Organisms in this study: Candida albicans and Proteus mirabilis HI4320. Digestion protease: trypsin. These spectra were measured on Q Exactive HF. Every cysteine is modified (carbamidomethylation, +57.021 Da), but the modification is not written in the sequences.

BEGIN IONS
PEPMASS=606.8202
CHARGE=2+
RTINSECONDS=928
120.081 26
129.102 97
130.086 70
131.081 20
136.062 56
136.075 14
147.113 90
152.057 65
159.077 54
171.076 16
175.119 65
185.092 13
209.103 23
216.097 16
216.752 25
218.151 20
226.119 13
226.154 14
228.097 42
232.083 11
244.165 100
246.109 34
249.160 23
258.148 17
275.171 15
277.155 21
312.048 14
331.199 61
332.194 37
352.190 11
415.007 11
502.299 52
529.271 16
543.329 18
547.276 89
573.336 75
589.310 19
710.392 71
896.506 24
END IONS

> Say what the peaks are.
129.102: y1-H2O
130.086: y1-NH3
131.081: a2
147.113: y1
159.077: b2
209.103: HA internal
216.097: GSA internal
218.151: y2
228.097: b3-H2O
246.109: b3
258.148: y3-NH3
275.171: y3
332.194: y4
502.299: y6
573.336: y7
710.392: y8

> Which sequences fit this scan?
TGSASVHAGLGGAK
Posterior probability: 0.99

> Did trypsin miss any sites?
Zero missed sites.

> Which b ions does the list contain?
b2 and b3.